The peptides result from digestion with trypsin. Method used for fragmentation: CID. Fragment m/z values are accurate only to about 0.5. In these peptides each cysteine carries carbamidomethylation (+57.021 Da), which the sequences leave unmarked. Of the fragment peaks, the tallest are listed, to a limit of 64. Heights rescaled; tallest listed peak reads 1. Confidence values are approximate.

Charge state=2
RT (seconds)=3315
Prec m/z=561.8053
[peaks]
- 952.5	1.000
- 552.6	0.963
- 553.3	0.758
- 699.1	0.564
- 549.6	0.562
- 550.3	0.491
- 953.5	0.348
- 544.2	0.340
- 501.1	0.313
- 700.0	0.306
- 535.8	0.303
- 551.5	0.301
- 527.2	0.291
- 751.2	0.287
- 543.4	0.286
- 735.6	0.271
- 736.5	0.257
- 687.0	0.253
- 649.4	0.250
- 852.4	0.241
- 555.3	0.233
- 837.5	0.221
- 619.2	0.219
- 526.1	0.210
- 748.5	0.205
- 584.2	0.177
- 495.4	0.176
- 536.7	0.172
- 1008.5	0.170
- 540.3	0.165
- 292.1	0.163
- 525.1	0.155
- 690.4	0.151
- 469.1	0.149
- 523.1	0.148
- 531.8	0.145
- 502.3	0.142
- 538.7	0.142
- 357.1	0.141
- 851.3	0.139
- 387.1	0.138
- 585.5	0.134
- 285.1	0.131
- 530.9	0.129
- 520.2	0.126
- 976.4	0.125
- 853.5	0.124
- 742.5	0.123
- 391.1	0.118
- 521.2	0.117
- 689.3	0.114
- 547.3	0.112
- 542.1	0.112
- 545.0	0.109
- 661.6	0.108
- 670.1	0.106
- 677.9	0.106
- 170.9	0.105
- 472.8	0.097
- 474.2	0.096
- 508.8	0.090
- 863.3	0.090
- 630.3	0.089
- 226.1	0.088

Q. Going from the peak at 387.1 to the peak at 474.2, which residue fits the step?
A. The interval measures 87.1 and matches serine (S), residue mass 87.0.

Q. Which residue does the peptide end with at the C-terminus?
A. Residue: lysine (K).

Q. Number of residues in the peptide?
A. Peptide length = 10 residues.

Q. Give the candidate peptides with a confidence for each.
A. AVDTSFELLK (confidence 99%)

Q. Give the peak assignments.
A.
649.4 → y5
837.5 → y7 +TS
952.5 → y8 +D
170.9 → b2 +AV
387.1 → b4 +DT
474.2 → b5 +S
863.3 → b8 +FEL
976.4 → b9 +L
552.6 → precursor-H2O++
953.5 → y8 13C

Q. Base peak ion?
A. What appears at m/z 952.5 is y8, namely the last 8 residues (DTSFELLK), charge 1+.